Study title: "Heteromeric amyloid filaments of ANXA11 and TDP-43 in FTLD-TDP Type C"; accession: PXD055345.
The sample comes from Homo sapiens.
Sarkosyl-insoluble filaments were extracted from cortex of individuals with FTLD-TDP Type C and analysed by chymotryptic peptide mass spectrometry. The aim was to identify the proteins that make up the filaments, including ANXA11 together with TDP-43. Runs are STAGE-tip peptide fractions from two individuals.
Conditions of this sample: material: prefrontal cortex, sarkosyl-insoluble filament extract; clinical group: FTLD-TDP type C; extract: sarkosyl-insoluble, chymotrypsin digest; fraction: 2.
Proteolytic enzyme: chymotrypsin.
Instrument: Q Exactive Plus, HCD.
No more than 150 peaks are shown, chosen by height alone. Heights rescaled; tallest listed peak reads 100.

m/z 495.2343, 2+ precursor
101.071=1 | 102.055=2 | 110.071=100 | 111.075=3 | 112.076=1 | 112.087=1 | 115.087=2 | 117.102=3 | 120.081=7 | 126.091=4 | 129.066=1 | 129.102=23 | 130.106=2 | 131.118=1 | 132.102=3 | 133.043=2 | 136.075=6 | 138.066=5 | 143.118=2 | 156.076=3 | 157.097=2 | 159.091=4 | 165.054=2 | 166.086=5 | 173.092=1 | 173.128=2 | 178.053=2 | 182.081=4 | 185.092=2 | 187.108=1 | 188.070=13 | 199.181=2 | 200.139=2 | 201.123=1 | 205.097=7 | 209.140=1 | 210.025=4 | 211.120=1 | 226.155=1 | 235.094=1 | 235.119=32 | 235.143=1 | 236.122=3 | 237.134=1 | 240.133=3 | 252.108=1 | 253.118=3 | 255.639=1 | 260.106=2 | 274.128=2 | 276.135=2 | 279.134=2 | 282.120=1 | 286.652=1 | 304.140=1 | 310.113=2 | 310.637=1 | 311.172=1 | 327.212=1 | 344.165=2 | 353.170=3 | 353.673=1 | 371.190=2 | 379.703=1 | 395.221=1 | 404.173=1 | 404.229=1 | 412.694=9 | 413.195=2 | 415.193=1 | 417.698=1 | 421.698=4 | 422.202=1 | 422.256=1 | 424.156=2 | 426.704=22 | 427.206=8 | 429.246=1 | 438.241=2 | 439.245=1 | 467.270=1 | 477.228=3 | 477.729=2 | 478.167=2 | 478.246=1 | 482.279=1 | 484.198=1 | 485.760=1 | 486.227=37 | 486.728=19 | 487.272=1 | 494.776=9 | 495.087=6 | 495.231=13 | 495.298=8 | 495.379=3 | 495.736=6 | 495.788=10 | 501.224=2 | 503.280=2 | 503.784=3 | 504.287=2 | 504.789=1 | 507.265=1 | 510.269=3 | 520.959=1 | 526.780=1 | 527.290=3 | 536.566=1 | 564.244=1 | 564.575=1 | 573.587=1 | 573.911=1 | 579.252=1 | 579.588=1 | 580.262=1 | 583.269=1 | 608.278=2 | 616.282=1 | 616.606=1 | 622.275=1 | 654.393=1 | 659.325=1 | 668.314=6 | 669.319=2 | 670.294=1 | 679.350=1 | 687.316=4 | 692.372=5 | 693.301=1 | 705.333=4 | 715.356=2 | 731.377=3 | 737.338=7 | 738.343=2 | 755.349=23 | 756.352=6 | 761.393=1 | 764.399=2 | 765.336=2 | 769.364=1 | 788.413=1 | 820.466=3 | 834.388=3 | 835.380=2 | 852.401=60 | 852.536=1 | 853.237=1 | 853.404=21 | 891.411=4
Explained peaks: {"110.071": "immonium H", "111.075": "immonium H isotope", "112.087": "immonium R-NH3", "120.081": "immonium F", "133.043": "immonium C(cam)", "157.097": "int(PS-CO)", "166.086": "y1", "185.092": "int(PS)", "187.108": "int(VS)", "235.119": "b2", "236.122": "b2 isotope", "253.118": "y2", "304.140": "b3-H2O", "310.637": "b5-H2O++", "404.173": "int(SC[Carbamidomethyl]R)", "412.694": "b7++", "413.195": "b7++ isotope", "417.698": "y7-H2O++", "426.704": "y7++", "427.206": "y7++ isotope", "486.227": "precursor-H2O++", "486.728": "precursor-H2O++ isotope", "495.231": "precursor++", "495.736": "precursor++ isotope", "501.224": "int(PSC[Carbamidomethyl]R)", "668.314": "y5", "669.319": "y5 isotope", "755.349": "y6", "756.352": "y6 isotope", "834.388": "y7-H2O", "835.380": "y7-NH3", "852.401": "y7", "853.404": "y7 isotope"}
Top hit: HPSC[Carbamidomethyl]RVSF
Certainty: 0.98
Also possible: nothing close
PTMs: carbamidomethylation on C4; Formula: C42H64N14O12S; Precursor error: -0.8 ppm; Intensity explained: 59%; Taxon: Homo sapiens; Precursor neutral mass: 988.454 Da; Order taken from the database: C4-V6